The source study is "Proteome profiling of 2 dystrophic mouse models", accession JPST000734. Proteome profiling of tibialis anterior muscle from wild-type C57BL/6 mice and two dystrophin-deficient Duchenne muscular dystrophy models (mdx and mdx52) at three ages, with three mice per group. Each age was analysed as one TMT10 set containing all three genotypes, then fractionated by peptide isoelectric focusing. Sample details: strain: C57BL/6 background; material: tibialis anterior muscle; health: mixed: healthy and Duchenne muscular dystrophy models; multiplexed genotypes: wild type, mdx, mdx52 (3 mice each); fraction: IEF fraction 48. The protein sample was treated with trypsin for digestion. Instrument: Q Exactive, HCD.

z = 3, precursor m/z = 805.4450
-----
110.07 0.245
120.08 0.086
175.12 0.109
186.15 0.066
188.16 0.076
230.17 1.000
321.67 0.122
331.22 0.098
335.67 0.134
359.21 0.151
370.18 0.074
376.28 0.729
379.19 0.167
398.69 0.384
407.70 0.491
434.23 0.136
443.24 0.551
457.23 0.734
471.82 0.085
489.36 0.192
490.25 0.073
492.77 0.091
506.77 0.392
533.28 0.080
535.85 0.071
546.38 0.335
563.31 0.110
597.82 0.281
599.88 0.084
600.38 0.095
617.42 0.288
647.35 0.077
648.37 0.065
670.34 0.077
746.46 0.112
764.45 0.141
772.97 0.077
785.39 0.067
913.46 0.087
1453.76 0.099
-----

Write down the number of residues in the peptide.
The peptide is 19 residues long.

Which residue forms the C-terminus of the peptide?
That is lysine (K).

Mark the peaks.
110.07 → imm. H
230.17 → cleaved tag
331.22 → a1
335.67 → b4^2+
359.21 → b1
370.18 → b5-H2O^2+
376.28 → y1
379.19 → b5^2+
398.69 → b6-H2O^2+
407.70 → b6^2+
457.23 → b7^2+
489.36 → y2
506.77 → b8^2+
533.28 → b3
546.38 → y3
563.31 → b9^2+
597.82 → b10-H2O^2+
617.42 → y4
647.35 → b11-H2O^2+
670.34 → b4
746.46 → y5
913.46 → b7

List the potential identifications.
1. [TMT6plex]-ESSHSGVVLSVEEVEAGLK[TMT6plex]: high, 99%